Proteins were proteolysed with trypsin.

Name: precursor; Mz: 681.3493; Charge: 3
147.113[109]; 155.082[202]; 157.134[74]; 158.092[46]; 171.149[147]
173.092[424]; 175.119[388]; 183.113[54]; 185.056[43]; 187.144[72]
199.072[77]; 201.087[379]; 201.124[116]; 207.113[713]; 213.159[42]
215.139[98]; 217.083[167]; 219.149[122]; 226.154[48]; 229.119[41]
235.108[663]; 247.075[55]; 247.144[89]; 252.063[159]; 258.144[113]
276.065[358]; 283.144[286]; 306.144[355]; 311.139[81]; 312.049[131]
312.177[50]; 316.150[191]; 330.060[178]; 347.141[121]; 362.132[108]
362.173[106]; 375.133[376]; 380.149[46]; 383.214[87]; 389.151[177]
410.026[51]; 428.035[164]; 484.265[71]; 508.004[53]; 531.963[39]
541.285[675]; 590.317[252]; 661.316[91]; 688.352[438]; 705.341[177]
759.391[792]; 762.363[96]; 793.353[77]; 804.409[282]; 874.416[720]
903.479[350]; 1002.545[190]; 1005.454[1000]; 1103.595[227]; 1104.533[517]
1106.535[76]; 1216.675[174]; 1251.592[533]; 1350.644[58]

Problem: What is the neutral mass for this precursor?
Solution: 2041.026 Da, which is the difference m/z − 1.00728 multiplied by 3.

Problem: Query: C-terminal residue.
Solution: K, lysine.

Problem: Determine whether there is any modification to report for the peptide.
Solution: No reportable modification.

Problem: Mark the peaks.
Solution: {"147.113": "y1", "173.092": "a2", "201.087": "b2", "258.144": "y2-H2O", "590.317": "y5", "705.341": "y6", "804.409": "y7", "903.479": "y8", "1002.545": "y9", "1103.595": "y10", "1216.675": "y11"}

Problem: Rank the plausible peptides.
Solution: AEFYSEVLTVVVDGKEEK (prob. 0.99)
Probable co-eluting peptide: YAALC(cam)DVFVMDAFGTAHR (3+, m/z 681.99): y1 175.119, b2 235.108, b3 306.144, y2 312.177, y3 383.214, y4 484.265, y5 541.285, y6 688.352, y7 759.391, b7 793.353, y8 874.416, y9 1005.454, y11 1251.592